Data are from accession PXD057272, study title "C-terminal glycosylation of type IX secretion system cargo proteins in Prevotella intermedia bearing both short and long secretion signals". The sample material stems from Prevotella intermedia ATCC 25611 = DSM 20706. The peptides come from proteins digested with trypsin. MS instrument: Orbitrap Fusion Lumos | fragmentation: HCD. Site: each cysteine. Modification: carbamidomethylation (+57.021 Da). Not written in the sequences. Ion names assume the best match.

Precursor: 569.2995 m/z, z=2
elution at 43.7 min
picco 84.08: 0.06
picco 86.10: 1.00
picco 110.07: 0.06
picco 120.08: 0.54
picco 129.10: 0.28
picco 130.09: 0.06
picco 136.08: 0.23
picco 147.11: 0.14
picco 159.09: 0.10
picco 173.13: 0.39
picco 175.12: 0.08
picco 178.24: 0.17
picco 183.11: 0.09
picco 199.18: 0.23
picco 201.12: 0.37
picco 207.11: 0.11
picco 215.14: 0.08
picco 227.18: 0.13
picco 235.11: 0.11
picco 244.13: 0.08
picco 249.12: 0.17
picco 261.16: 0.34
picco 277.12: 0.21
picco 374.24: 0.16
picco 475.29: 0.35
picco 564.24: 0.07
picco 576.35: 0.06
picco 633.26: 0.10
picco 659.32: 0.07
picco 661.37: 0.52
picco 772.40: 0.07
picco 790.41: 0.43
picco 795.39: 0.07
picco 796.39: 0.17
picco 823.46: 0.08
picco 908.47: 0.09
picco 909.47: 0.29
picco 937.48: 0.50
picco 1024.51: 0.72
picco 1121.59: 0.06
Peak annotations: [(147.11, "y1"), (261.16, "y2"), (374.24, "y3"), (475.29, "y4"), (661.37, "y5"), (790.41, "y6"), (937.48, "y7"), (1024.51, "y8"), (201.12, "b2"), (129.10, "y1-H2O"), (130.09, "y1-NH3"), (244.13, "y2-NH3"), (772.40, "y6-H2O"), (183.11, "b2-H2O"), (173.13, "a2"), (207.11, "internal-SF-CO"), (215.14, "internal-TI"), (235.11, "internal-SF"), (249.12, "internal-FE-CO"), (277.12, "internal-FE"), (564.24, "internal-FEWT"), (84.08, "K-NH3 immonium"), (86.10, "L/I immonium"), (120.08, "F immonium"), (159.09, "W immonium")]
Suggested sequence: ISFEWTINK (99%)
Theoretical neutral mass: 1136.5866 Da | Error: -1.9 ppm | Intensity explained: 79% | Backbone bonds with an ion: 8 of 8 | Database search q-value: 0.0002 | Neutral mass: 1136.584 Da